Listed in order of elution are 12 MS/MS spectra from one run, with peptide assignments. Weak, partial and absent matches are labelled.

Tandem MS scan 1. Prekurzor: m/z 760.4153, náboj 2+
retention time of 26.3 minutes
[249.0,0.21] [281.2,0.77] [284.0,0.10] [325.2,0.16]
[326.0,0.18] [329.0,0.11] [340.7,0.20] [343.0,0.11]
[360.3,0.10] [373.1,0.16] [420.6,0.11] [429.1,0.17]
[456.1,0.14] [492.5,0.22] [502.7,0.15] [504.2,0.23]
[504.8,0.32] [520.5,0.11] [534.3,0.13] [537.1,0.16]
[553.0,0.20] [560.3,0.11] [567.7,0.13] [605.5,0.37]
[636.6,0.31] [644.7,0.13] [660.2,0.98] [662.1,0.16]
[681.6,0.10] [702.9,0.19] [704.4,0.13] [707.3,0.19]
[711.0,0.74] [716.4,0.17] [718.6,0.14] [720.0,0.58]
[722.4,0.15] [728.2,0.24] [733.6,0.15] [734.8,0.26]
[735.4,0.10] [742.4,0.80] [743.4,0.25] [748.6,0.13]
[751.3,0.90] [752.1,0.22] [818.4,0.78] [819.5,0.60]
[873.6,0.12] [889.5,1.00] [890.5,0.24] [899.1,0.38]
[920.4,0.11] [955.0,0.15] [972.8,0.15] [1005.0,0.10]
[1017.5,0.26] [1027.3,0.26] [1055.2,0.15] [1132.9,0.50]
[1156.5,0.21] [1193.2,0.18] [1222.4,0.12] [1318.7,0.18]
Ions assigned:
- 605.5: y5
- 660.2: y12++
- 704.4: y6
- 751.3: precursor-H2O++
- 818.4: y7
- 889.5: y8
- 890.5: y8 M+1
- 1017.5: y9
- 1132.9: y10
- 1156.5: b11
- 1318.7: y12
Proposed peptide: VTSVDKANVLETSR isolated at M+1
Match probability: 99%
Elemental formula: C63H111N19O24

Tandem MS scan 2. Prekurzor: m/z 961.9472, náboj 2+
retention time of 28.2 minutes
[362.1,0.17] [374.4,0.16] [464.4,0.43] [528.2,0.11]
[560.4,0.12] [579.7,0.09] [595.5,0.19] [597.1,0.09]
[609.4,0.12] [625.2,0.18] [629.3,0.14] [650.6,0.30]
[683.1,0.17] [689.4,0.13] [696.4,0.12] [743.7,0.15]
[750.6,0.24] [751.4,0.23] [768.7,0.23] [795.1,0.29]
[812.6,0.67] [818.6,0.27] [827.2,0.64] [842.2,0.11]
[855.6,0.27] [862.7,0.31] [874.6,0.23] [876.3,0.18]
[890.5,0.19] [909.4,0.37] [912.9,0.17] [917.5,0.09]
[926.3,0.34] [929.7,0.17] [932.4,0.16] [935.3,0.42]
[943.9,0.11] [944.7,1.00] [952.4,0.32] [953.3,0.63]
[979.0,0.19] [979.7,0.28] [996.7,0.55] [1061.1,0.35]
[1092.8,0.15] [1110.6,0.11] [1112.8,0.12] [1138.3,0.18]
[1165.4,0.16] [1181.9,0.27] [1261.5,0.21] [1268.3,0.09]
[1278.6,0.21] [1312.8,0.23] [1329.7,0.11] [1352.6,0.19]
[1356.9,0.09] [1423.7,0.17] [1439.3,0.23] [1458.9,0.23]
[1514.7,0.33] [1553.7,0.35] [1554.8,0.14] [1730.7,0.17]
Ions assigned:
- 464.4: y4
- 609.4: b7-H2O
- 650.6: y6
- 812.6: b9
- 827.2: y16++
- 926.3: y18++
- 952.4: precursor-H2O++
- 979.7: b11-H2O
- 996.7: y9
- 1110.6: y10
- 1181.9: y11
- 1278.6: y12-NH3
- 1312.8: b14-NH3
- 1329.7: b14
- 1352.6: y13
- 1458.9: b15
- 1553.7: y15
- 1554.8: y15 M+1
Proposed peptide: AVVVNSGNANAC[Propionamide]TGETGMR isolated at M+1
Match probability: 99%
Elemental formula: C75H128N26O29S2

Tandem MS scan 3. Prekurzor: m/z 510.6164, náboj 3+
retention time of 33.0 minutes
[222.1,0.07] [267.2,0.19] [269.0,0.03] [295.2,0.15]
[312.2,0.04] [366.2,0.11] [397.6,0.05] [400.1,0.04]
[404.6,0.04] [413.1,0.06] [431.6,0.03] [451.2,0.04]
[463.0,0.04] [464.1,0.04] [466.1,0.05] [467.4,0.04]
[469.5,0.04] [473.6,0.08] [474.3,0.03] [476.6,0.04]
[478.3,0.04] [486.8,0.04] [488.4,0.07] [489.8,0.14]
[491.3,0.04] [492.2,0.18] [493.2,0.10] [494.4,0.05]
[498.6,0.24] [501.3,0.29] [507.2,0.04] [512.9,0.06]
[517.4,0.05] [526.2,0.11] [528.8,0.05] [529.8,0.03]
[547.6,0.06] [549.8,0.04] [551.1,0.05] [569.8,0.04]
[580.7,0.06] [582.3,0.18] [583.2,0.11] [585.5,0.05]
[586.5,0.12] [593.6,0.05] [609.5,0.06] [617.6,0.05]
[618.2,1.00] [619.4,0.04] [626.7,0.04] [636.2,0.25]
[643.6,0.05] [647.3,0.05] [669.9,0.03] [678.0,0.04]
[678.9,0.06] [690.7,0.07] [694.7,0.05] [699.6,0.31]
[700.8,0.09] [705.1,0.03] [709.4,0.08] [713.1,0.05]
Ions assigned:
- 267.2: a2
- 295.2: b2
- 366.2: b3
- 526.2: y9++
- 582.3: y10++
- 618.2: y11++
- 699.6: y12++
Proposed peptide: MYAIIKTGGKQYR isolated at M+1
Match probability: 90%
Competing matches: MYAIIKTGGKQ[Deamidated]YR 5%
Elemental formula: C69H113N19O18S

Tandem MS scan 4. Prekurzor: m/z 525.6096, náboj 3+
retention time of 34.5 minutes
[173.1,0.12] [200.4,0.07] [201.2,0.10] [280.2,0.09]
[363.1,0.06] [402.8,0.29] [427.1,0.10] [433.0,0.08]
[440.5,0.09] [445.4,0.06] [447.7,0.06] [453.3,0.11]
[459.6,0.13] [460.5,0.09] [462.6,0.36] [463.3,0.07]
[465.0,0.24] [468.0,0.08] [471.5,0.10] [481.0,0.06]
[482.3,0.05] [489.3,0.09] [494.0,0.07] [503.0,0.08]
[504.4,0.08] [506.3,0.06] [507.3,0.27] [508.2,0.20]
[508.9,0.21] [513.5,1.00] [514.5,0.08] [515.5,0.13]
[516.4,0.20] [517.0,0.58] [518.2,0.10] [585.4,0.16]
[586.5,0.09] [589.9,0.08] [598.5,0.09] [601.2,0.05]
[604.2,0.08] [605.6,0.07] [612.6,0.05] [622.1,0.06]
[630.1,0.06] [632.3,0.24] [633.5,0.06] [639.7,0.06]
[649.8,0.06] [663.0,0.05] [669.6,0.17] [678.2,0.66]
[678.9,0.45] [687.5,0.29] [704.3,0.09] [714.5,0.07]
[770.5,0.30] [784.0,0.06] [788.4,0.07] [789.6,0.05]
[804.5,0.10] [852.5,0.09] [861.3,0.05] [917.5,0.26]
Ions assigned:
- 173.1: a2
- 201.2: b2
- 402.8: y8++
- 453.3: y9++
- 517.0: y5
- 518.2: y5 M+1
- 598.5: b6
- 632.3: y6
- 687.5: y14++
- 714.5: b15++
- 770.5: b8
- 804.5: y8
Proposed peptide: TVGVQLATTADNGAQK isolated at M+1
Match probability: 70%
Competing matches: TVGVQLATTADN[Deamidated]GAQK 15%; something else 15%

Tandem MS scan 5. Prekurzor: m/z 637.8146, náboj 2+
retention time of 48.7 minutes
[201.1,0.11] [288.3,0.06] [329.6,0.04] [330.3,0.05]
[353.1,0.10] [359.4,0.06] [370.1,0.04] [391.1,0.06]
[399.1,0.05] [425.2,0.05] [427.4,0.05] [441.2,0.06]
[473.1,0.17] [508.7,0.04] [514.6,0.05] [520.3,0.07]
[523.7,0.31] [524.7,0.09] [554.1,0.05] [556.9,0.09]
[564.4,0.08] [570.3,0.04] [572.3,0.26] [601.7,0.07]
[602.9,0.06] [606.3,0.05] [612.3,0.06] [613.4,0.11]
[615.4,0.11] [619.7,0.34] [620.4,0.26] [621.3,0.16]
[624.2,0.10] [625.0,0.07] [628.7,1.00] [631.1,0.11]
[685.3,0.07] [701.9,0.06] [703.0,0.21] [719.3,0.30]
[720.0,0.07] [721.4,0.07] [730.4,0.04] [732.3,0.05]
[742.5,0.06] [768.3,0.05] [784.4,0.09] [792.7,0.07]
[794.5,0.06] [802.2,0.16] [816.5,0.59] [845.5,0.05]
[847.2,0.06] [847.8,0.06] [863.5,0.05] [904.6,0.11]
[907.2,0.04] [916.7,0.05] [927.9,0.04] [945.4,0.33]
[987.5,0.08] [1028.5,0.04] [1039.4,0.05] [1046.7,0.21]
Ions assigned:
- 201.1: a2
- 288.3: y2
- 359.4: y3
- 441.2: b4-H2O
- 473.1: y4
- 523.7: y9++
- 572.3: y5
- 628.7: precursor-H2O++
- 685.3: b6-H2O
- 703.0: b6
- 784.4: b7-H2O
- 802.2: b7
- 816.5: y7
- 945.4: y8
- 987.5: b9
- 1028.5: y9-H2O
- 1046.7: y9
Proposed peptide: DLTEN[Deamidated]EVNALR
Match probability: 98%
Elemental formula: C52H87N15O22
Precursor mass error: -0.3 ppm

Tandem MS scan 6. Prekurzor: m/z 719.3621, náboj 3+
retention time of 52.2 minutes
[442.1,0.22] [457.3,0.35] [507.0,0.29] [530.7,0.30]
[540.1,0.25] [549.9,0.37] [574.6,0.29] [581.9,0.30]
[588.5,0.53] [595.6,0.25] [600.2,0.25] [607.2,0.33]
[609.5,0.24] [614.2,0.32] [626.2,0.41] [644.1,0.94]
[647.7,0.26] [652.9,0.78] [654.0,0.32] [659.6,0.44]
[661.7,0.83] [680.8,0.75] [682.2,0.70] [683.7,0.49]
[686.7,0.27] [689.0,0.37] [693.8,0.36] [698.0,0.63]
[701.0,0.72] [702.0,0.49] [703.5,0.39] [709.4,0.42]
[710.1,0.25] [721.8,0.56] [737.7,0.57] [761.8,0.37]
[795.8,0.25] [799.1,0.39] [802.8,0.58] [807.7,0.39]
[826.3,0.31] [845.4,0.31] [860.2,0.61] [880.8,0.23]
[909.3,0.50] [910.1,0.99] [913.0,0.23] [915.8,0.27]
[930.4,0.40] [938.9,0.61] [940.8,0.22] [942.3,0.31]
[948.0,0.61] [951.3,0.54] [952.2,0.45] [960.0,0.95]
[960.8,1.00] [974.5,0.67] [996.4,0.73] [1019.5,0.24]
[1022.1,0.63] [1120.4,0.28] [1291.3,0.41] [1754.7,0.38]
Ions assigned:
- 600.2: b11++
- 609.5: b6
- 647.7: b12-H2O++ or b12-NH3++
- 680.8: y11++
- 880.8: y15++
- 909.3: y16++
- 960.0: y17++
- 1019.5: y18-H2O++
Proposed peptide: VHTGLTADC[Propionamide]TKLEINPEDK isolated at M+1
Match probability: 50%
Competing matches: something else 50%

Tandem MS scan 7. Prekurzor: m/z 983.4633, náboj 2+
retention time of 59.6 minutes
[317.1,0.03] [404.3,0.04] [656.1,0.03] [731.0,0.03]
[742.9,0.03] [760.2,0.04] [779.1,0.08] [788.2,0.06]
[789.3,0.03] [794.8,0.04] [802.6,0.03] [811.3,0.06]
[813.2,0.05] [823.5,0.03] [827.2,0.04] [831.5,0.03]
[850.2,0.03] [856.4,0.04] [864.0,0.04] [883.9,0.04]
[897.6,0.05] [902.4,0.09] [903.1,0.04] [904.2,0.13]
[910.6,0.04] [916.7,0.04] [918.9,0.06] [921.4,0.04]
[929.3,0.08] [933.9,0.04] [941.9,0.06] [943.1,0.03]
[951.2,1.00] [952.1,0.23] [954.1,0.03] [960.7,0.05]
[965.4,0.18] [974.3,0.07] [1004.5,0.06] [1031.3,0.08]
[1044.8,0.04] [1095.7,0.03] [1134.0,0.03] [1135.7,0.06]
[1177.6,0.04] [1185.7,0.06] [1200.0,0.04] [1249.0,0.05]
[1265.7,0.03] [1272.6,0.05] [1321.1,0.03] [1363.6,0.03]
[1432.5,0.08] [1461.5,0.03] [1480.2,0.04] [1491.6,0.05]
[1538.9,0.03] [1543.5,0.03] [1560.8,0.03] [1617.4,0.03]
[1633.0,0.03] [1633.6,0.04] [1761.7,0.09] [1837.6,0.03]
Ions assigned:
- 317.1: a4
- 404.3: y4
- 788.2: y8
- 789.3: y8 M+1
- 813.2: b8-H2O
- 902.4: b9
- 904.2: y17++
- 1031.3: b10-H2O
- 1177.6: b11
- 1432.5: b14
- 1491.6: y14
- 1543.5: b15-H2O
- 1761.7: b17
Proposed peptide: TGGEEEVEAM[Oxidation]KAALEAEGK isolated at M+1
Match probability: 99%
Elemental formula: C80H133N21O34S

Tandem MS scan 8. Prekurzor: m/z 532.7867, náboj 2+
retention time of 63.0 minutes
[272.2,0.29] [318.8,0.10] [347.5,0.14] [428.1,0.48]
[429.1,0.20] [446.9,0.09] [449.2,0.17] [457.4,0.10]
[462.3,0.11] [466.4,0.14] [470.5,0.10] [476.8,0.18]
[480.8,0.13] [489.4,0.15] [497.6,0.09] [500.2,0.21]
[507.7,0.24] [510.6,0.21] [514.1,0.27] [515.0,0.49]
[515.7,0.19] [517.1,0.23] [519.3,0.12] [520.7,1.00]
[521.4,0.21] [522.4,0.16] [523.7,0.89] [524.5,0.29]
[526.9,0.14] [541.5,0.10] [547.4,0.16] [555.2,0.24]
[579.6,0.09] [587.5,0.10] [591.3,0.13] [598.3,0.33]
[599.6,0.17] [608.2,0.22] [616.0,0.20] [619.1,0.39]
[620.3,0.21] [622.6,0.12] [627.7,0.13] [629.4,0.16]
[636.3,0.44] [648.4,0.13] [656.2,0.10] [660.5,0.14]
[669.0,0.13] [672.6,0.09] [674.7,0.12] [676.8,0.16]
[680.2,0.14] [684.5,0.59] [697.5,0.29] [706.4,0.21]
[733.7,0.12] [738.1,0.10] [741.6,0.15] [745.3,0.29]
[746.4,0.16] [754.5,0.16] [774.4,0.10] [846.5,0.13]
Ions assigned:
- 428.1: y4
- 449.2: b4-NH3
- 523.7: precursor-H2O++
- 598.3: y6
- 636.3: b6
- 745.3: y7
- 746.4: y7 M+1
- 846.5: b8
Proposed peptide: NGFM[Oxidation]GIPIAK isolated at M+1
Match probability: 99%
Elemental formula: C48H78N12O13S

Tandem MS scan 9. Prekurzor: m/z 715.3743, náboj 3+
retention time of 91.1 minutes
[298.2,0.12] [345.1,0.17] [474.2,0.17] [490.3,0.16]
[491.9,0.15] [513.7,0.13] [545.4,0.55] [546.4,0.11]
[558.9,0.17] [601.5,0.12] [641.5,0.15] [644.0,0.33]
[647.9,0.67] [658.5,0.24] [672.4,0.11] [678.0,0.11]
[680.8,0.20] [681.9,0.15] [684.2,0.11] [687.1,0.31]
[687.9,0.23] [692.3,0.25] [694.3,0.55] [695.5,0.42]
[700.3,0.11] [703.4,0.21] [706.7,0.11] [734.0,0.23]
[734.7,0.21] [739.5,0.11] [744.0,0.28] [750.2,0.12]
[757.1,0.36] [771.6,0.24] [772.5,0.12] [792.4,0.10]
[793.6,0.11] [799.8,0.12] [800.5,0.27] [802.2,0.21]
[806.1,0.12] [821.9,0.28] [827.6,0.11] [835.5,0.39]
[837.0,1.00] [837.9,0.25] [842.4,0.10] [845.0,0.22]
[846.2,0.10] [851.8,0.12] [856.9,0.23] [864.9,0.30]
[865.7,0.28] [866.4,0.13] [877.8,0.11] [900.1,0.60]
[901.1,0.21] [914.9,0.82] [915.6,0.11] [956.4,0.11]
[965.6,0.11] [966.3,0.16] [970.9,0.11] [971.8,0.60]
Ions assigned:
- 298.2: b3-H2O
- 345.1: y3
- 474.2: y4
- 545.4: y5
- 546.4: y5 M+1
- 647.9: y17+++
- 658.5: y6
- 687.1: b12++
- 757.1: y13++
- 771.6: y7
- 772.5: y7 M+1
- 835.5: b15++
- 842.4: y8
- 864.9: y15++
- 900.1: b16++
- 914.9: y16++
Proposed peptide: TTIVSEKHEM[Oxidation]EALLAELGR isolated at M+1
Match probability: 99%
Elemental formula: C91H155N25O32S

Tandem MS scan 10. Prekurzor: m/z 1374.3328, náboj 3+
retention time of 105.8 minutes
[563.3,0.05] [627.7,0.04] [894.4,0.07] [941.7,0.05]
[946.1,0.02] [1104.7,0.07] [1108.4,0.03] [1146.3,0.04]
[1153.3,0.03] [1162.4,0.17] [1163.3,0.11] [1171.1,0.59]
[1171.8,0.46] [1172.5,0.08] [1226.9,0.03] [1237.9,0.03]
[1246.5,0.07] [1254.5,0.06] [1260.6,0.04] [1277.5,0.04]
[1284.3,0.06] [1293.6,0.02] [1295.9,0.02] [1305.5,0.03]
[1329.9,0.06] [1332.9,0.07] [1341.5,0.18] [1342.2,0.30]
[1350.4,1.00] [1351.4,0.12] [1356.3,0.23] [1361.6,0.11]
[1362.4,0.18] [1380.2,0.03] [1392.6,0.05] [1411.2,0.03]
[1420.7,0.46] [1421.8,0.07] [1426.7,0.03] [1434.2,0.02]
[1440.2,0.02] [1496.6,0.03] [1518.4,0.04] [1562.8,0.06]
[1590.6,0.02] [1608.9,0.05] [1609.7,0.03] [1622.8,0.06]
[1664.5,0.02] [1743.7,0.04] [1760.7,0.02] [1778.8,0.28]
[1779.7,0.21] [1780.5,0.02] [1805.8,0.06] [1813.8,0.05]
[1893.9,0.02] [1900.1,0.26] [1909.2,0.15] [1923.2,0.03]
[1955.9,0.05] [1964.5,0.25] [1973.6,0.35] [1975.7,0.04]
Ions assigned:
- 1162.4: b21-H2O++
- 1171.8: b21++
- 1254.5: b10
- 1350.4: b24++
- 1420.7: y13
- 1421.8: y13 M+1
- 1426.7: b12
- 1496.6: b13-NH3
- 1608.9: b14-H2O
- 1609.7: b14-H2O M+1
- 1664.5: y15
- 1760.7: y16-H2O
- 1778.8: y16
- 1779.7: y16 M+1
- 1893.9: y17
- 1909.2: b35++
- 1964.5: b36-H2O++
- 1973.6: b36++
Proposed peptide: EILRPVNRFEGN[Deamidated]SIPVSAFVDNEDGTYMAGSSAYEKR isolated at M+1
Match probability: 65%
Competing matches: EILRPVN[Deamidated]RFEGNSIPVSAFVDNEDGTYMAGSSAYEKR isolated at M+1 15%; EILRPVNRFEGNSIPVSAFVDNEDGTYMAGSSAYEKR isolated at M+2 5%; something else 15%

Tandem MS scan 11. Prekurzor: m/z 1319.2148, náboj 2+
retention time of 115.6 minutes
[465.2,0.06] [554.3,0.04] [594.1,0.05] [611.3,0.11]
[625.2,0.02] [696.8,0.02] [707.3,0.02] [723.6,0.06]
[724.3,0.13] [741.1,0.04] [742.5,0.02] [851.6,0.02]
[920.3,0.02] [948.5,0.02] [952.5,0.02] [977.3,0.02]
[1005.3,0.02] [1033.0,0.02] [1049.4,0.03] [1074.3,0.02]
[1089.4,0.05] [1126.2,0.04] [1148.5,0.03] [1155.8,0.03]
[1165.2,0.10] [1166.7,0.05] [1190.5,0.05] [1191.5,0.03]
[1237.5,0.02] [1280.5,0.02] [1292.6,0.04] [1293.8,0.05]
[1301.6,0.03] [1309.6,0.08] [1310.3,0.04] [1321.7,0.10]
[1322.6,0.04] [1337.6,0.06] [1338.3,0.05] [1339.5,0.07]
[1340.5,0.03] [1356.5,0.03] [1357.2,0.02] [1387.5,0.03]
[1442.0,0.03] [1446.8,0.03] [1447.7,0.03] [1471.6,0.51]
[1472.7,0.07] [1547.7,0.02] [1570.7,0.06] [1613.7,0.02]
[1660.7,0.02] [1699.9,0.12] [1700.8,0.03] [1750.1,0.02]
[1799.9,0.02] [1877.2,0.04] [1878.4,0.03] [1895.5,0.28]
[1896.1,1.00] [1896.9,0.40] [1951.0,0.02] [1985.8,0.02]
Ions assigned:
- 554.3: b6-NH3
- 611.3: b7-NH3
- 724.3: b8-NH3
- 741.1: b8
- 920.3: b10-NH3
- 948.5: y18++
- 1049.4: b11-NH3
- 1089.4: y10
- 1126.2: y22++
- 1148.5: b12-NH3
- 1165.2: b12
- 1190.5: y11
- 1191.5: y11 M+1
- 1309.6: precursor-H2O++
- 1356.5: y13-H2O
- 1446.8: b15
- 1447.7: b15 M+1
- 1471.6: y14
- 1472.7: y14 M+1
- 1547.7: b16
- 1570.7: y15
- 1660.7: b17
- 1699.9: y16
- 1700.8: y16 M+1
- 1896.1: y18
- 1896.9: y18 M+1
Proposed peptide: QSAVNAGIPVEVPALTLNNLC[Propionamide]GSGLK isolated at M+1
Match probability: 90%
Elemental formula: C114H194N32O37S

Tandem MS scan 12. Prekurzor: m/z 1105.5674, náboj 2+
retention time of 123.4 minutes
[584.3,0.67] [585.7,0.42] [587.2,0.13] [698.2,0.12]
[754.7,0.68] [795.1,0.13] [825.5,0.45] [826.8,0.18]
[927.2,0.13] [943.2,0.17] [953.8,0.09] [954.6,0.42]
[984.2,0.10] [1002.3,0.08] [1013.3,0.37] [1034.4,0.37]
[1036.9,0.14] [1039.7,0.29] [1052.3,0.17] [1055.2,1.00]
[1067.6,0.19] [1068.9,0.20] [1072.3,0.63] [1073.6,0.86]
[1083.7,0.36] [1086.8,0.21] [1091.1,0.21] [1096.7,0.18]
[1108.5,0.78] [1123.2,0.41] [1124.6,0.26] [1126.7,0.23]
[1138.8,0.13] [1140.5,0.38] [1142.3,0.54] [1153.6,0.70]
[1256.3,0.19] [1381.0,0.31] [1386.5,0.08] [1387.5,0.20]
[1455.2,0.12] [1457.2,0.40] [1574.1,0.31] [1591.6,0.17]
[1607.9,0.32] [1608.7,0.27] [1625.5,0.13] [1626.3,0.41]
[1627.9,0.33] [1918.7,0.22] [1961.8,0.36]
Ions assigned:
- 584.3: y5
- 587.2: b5
- 698.2: b6-H2O
- 754.7: y7
- 825.5: y8
- 927.2: y17++
- 943.2: b8
- 954.6: y9
- 1067.6: y10
- 1072.3: b9
- 1096.7: precursor-H2O++
- 1138.8: y11
- 1381.0: y13
Proposed peptide: DELNN[Deamidated]ENLEALEAGLPNLLK
Match probability: 50%
Competing matches: DELNNEN[Deamidated]LEALEAGLPNLLK 25%; DELN[Deamidated]NENLEALEAGLPNLLK 20%

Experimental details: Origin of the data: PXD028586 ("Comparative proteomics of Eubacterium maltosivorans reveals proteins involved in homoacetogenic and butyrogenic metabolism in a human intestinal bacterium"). Taxon: Eubacterium maltosivorans. Eubacterium maltosivorans, a human intestinal acetogen, was grown on lactate plus acetate, on H2/CO2, or on glucose to find proteins involved in lactate use and in the Wood-Ljungdahl pathway. Cell proteomes from each growth condition (three biological replicates each) were compared. Conditions of this sample: material: cells; time: late exponential phase. Digestion enzyme: trypsin. The fragmentation method was CID, and the measurements were made on LTQ Orbitrap. Fragment tolerance: 0.5 m/z.